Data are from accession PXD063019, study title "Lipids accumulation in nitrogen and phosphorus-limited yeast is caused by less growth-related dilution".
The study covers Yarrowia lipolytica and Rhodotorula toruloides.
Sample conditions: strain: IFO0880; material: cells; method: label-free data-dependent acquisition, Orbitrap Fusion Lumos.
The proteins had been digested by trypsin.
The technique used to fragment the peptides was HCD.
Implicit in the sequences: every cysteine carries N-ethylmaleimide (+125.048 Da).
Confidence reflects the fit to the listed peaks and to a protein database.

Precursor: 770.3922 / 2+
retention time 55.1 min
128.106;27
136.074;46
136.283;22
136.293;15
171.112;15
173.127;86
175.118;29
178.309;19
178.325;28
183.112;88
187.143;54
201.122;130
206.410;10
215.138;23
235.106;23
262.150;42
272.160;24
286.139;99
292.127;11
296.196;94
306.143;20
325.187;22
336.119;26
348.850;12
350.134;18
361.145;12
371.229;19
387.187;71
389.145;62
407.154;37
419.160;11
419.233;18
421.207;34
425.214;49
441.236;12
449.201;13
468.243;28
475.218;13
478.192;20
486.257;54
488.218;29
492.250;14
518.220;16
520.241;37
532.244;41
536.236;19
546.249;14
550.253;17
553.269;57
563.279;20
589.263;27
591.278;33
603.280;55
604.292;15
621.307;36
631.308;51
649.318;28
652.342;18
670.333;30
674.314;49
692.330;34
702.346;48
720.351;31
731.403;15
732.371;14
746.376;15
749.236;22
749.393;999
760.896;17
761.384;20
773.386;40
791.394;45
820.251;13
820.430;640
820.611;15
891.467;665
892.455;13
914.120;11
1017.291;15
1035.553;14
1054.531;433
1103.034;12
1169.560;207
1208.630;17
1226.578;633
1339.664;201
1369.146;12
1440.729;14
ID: VTLGDYAAPVQYSR (confidence 99%)
Molecular formula: C69H106N18O22; Monoisotopic mass: 1538.7729 Da; Intensity explained: 85%; Bonds covered: 13 of 13; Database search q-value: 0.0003; Neutral mass: 1538.770 Da; Residues the ladder does not order: none
Peak annotations: 175.118 [y1], 262.150 [y2], 425.214 [y3], 553.269 [y4], 652.342 [y5], 749.393 [y6], 820.430 [y7], 891.467 [y8], 1054.531 [y9], 1169.560 [y10], 1226.578 [y11], 1339.664 [y12], 670.333 [y12^2], 1440.729 [y13], 201.122 [b2], 371.229 [b4], 486.257 [b5], 649.318 [b6], 720.351 [b7], 791.394 [b8], 732.371 [y6-17], 183.112 [b2-18], 296.196 [b3-18], 468.243 [b5-18], 631.308 [b6-18], 702.346 [b7-18], 773.386 [b8-18], 173.127 [a2], 761.384 [precursor-18^2], 171.112 [LG internal], 187.143 [TL-28 internal], 215.138 [TL internal], 235.106 [YA internal], 272.160 [TLG internal], 286.139 [LGD internal], 292.127 [QY internal], 306.143 [YAA internal], 325.187 [PVQ internal], 336.119 [GDY internal], 350.134 [DYA internal], 387.187 [TLGD internal], 407.154 [GDYA internal], 449.201 [LGDY internal], 136.074 [imm Y]